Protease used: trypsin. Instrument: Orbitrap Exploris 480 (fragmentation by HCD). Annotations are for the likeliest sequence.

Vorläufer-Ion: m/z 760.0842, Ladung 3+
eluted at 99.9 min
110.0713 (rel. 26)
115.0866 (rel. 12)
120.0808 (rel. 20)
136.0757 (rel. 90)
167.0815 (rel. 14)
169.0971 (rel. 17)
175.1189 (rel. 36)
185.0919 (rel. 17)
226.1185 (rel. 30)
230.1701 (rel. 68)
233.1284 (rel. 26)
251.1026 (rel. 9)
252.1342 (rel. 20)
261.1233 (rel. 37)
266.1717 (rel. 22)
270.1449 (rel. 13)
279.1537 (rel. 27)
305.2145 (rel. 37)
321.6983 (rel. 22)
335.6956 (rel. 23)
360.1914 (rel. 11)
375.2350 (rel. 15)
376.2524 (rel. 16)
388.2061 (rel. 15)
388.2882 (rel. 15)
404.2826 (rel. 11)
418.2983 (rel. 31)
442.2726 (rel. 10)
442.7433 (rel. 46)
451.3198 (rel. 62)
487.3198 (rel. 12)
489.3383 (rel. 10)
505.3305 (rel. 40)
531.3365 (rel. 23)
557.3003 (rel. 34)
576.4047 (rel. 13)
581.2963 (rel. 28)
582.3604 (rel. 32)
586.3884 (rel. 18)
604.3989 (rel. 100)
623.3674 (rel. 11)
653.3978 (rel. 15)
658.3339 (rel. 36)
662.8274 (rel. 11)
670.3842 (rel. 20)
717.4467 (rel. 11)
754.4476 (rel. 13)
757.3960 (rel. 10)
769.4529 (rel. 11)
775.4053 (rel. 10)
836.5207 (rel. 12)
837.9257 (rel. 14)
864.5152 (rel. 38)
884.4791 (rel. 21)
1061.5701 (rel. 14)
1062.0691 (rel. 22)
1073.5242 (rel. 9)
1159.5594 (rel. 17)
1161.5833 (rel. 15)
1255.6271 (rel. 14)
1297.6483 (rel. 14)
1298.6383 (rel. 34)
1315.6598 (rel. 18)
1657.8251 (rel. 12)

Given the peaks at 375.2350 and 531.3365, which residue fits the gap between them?
Spacing 156.1015 -> arginine (R), residue mass 156.1011.

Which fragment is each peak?
175.1189	y1+
375.2350	y3+
531.3365	y4+
266.1717	y4++
775.4053	y6+
388.2061	y6++
1315.6598	y11+
658.3339	y11++
837.9257	y14++
418.2983	b1+
505.3305	b2+
604.3989	b3+
864.5152	b5+
757.3960	y6-H2O+
1073.5242	y9-NH3+
1297.6483	y11-H2O+
1298.6383	y11-NH3+
1657.8251	y14-NH3+
487.3198	b2-H2O+
586.3884	b3-H2O+
576.4047	a3+
836.5207	a5+
226.1185	int PQ
233.1284	int PY-CO
261.1233	int PY
360.1914	int VPY
136.0757	immonium Y
305.2145	intact tag

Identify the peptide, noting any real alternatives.
[TMTpro]-LSVPYVPQVTDEDRLSR, almost certain

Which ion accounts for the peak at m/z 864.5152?
m/z 864.5152 corresponds to b5+, i.e. the first 5 residues (LSVPY), charge 1+.

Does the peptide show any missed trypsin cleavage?
Yes; the enzyme missed 1, after R14.